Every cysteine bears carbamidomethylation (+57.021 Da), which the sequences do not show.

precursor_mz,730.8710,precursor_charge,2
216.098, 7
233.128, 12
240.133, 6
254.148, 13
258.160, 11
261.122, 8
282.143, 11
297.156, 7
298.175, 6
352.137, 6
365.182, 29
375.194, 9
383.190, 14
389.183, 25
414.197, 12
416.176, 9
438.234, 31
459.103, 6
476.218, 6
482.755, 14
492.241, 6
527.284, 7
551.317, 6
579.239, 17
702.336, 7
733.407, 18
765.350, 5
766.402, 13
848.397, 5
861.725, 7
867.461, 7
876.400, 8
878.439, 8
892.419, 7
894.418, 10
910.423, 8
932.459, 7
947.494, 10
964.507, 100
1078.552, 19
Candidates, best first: {"[Gln->pyro-Glu]-QAVTNPTNTIFGSK": "near certain"}
PTMs: cyclisation to pyroglutamate on the N-terminus
Formula: C64H101N17O22
Theoretical neutral mass: 1459.7307 Da
Cleavages seen: 7 of 13
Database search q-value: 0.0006
Precursor neutral mass: 1459.727 Da
Peak annotations:
216.098  internal TN
254.148  a_3+
282.143  b_3+
365.182  b_4-H2O+
375.194  y_7-NH3++
383.190  b_4+
414.197  internal TNPT
438.234  y_4+
482.755  y_9++
527.284  internal PTNTI
551.317  y_5+
766.402  y_7+
867.461  y_8+
892.419  b_9-H2O+
910.423  b_9+
947.494  y_9-NH3+
964.507  y_9+
1078.552  y_10+

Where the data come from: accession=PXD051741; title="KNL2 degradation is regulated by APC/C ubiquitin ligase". The sample derives from Arabidopsis thaliana. Conditions of this sample: extract: IgG bead affinity purification, in-gel tryptic digest. Protein cleavage by trypsin. Mass spectrometer used: maXis.